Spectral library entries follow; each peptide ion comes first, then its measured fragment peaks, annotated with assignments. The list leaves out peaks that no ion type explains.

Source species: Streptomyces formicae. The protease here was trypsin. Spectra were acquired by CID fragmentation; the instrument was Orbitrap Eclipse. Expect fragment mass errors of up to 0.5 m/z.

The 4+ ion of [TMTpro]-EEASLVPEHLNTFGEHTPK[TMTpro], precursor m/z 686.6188
m/z 451.3; rel_int 9; ann y1
m/z 529.1; rel_int 8; ann y11 3+
m/z 548.4; rel_int 74; ann y2
m/z 549.3; rel_int 11; ann y2 isotope
m/z 604.5; rel_int 100; ann y13 3+
m/z 632.4; rel_int 10; ann y3-NH3
m/z 648.8; rel_int 10; ann b9 2+
m/z 649.4; rel_int 10; ann y3
m/z 658.9; rel_int 7; ann y9-H2O 2+
m/z 699.3; rel_int 19; ann b16 3+
m/z 703.4; rel_int 19; ann b4-H2O
m/z 721.4; rel_int 17; ann b4
m/z 724.4; rel_int 11; ann y10 2+
m/z 733.1; rel_int 73; ann b17 3+
m/z 834.5; rel_int 42; ann b5
m/z 835.5; rel_int 10; ann b5 isotope
m/z 906.0; rel_int 98; ann y13 2+
m/z 933.5; rel_int 68; ann b6
m/z 934.5; rel_int 16; ann b6 isotope
m/z 979.5; rel_int 13; ann b15 2+
Confidence: high

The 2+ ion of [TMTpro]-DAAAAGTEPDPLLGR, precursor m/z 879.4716
m/z 420.3; rel_int 8; ann b1
m/z 491.3; rel_int 2; ann b2
m/z 538.3; rel_int 2; ann y5-NH3
m/z 555.4; rel_int 97; ann y5
m/z 562.3; rel_int 6; ann b3
m/z 633.4; rel_int 9; ann b4
m/z 704.4; rel_int 11; ann b5
m/z 761.4; rel_int 3; ann b6
m/z 767.5; rel_int 12; ann y7
m/z 862.4; rel_int 4; ann b7
m/z 870.4; rel_int 5; ann precursor-H2O 2+
m/z 896.5; rel_int 3; ann y8
m/z 991.5; rel_int 22; ann b8
m/z 1054.6; rel_int 9; ann y10
m/z 1125.6; rel_int 6; ann y11
m/z 1185.6; rel_int 5; ann b10-H2O
m/z 1196.6; rel_int 7; ann y12
m/z 1203.6; rel_int 100; ann b10
m/z 1204.5; rel_int 12; ann b10 isotope
m/z 1338.7; rel_int 15; ann y14
m/z 1339.6; rel_int 2; ann y14 isotope
m/z 1526.7; rel_int 3; ann b13
m/z 1583.7; rel_int 3; ann b14
Confidence: high

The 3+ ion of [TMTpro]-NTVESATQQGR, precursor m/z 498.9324
m/z 360.2; rel_int 25; ann y3
m/z 365.2; rel_int 30; ann y7-H2O 2+
m/z 374.1; rel_int 15; ann y7 2+
m/z 409.3; rel_int 27; ann b5-H2O 2+
m/z 418.3; rel_int 26; ann b5 2+
m/z 429.7; rel_int 34; ann y8-H2O 2+
m/z 438.7; rel_int 29; ann y8 2+
m/z 444.7; rel_int 100; ann b6-H2O 2+
m/z 453.7; rel_int 31; ann b6 2+
m/z 493.0; rel_int 88; ann precursor-H2O 3+
m/z 520.3; rel_int 51; ann b2
m/z 589.3; rel_int 64; ann y5
m/z 590.3; rel_int 12; ann y5 isotope
m/z 619.3; rel_int 49; ann b3
m/z 632.3; rel_int 32; ann b9 2+
m/z 660.8; rel_int 17; ann b10 2+
m/z 729.4; rel_int 42; ann y7-H2O
m/z 748.4; rel_int 42; ann b4
m/z 858.4; rel_int 50; ann y8-H2O
m/z 876.4; rel_int 36; ann y8
Confidence: high

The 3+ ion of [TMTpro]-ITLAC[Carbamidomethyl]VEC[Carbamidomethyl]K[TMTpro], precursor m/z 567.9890
m/z 306.2; rel_int 22; ann y2 2+
m/z 370.8; rel_int 23; ann y3 2+
m/z 420.3; rel_int 14; ann y4 2+
m/z 432.4; rel_int 22; ann b5 2+
m/z 451.4; rel_int 70; ann y1
m/z 482.0; rel_int 100; ann b6 2+
m/z 500.3; rel_int 20; ann y5 2+
m/z 546.3; rel_int 49; ann b7 2+
m/z 611.4; rel_int 82; ann y2
m/z 626.3; rel_int 21; ann b8 2+
m/z 703.5; rel_int 17; ann b4
m/z 723.4; rel_int 59; ann y3-NH3
m/z 724.4; rel_int 16; ann y3-NH3 isotope
m/z 740.4; rel_int 56; ann y3
m/z 863.5; rel_int 21; ann b5
m/z 962.6; rel_int 20; ann b6
Confidence: high